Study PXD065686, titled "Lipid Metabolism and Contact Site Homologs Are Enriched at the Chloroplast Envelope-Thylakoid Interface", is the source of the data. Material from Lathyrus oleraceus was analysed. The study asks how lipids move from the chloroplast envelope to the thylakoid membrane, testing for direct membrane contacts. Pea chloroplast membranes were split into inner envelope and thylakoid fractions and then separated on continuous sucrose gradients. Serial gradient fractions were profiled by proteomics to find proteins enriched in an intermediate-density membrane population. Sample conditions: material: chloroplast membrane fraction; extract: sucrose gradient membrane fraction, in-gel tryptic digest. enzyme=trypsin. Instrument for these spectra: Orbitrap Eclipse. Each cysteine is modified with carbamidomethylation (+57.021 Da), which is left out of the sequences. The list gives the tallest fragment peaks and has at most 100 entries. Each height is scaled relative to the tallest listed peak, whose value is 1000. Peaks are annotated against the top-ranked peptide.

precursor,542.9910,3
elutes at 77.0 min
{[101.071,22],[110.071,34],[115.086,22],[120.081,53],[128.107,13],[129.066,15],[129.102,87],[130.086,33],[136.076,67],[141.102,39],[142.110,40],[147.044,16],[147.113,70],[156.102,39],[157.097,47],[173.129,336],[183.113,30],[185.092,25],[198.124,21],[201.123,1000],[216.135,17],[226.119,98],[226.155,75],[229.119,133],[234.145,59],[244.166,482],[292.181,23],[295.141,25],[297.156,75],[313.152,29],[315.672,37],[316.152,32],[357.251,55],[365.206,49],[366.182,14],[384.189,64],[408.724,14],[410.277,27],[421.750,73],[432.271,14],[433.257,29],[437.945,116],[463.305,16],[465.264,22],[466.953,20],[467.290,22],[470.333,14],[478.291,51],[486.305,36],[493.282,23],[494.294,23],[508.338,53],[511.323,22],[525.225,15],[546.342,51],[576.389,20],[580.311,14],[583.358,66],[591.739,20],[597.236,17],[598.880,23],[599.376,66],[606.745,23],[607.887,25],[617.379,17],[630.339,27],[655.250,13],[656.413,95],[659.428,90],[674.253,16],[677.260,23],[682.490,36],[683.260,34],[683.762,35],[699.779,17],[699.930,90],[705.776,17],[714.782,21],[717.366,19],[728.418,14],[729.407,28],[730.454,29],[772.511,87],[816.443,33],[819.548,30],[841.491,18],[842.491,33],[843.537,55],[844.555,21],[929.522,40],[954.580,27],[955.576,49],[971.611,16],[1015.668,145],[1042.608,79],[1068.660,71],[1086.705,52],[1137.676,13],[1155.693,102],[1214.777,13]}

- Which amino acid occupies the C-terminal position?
  K (lysine).

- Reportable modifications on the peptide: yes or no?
  No modifications to list.

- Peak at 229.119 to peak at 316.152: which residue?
  Spacing 87.033 -> serine (S), residue mass 87.032.

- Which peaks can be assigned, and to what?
  y1 +K at 147.11 | y2 +P at 244.17 | y3 +I at 357.25 | y4 +I at 470.33 | y6 +VL at 682.49 | y7 +H at 819.55 | y7++ at 410.28 | y9 +PV at 1015.67 | y9++ at 508.34 | y10 +A at 1086.71 | y11++ +Q at 607.89 | y12++ +P at 656.41 | y12+++ at 437.95 | y13++ +S at 699.93 | y13+++ at 466.95 | b2 +DI at 229.12 | b3 +S at 316.15 | y1-H2O at 129.10 | y1-NH3 at 130.09 | y2-H2O at 226.16 | y11-NH3++ at 599.38 | a2 at 201.12 | int. SP-CO at 157.10 | int. SP at 185.09 | int. PQ-CO at 198.12 | int. PQ at 226.12 | int. SPQ-H2O at 295.14 | int. PQA at 297.16 | int. SPQ at 313.15 | int. SPQA at 384.19 | int. PVHV at 433.26 | int. HVLI at 463.31 | int. PQAPV at 493.28 | int. PVHVL at 546.34 | int. PQAPVH at 630.34 | int. PVHVLI at 659.43 | immonium Q at 101.07 | immonium H at 110.07 | y13+++ isotope at 467.29

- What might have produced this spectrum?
  DISPQAPVHVLIIPK
Certainty: confident, 99%